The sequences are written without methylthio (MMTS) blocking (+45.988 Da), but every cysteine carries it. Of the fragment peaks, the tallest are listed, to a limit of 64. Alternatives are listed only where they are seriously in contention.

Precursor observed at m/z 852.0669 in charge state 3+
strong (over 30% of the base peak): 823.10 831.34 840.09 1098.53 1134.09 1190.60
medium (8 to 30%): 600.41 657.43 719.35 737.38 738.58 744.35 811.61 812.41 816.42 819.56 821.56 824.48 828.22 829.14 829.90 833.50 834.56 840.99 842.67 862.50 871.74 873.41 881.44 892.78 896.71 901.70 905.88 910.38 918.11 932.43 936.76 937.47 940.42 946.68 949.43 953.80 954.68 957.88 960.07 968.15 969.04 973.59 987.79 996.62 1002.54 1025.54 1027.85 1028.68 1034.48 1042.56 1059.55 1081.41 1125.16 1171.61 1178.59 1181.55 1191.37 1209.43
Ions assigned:
y5	600.41
y6	657.43
y7	744.35
y8	831.34
y9	932.43
y10	1081.41
y11	1209.43
y22(2+)	1171.61
b14(2+)	737.38
b17(2+)	905.88
b18(2+)	949.43
b21(2+)	1098.53
b22(2+)	1134.09
b23(2+)	1190.60
First choice: LVAGEGDACRDVIQCTSSGLQAIR, near certain, 99%
Calculated mass: 2553.1808 Da; Mass error: -0.7 ppm; Share of listed intensity explained: 37%; Bond coverage: 11 of 23; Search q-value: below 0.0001; Taxon: Bemisia tabaci; Measured neutral mass: 2553.179 Da; Stretches of unproven order: L1-V2, A3-I13, L20-Q21

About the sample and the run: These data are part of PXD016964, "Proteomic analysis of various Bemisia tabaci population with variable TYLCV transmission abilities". Sample: Bemisia tabaci. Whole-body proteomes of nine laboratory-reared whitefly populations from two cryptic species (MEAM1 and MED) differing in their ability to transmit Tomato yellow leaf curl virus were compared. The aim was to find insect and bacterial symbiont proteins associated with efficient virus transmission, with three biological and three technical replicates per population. Recorded for this sample: material: whole adult insects; medium: cotton seedlings. The digestion used trypsin. The peptides were measured on LTQ Orbitrap Velos. Fragment tolerance: 0.5 m/z.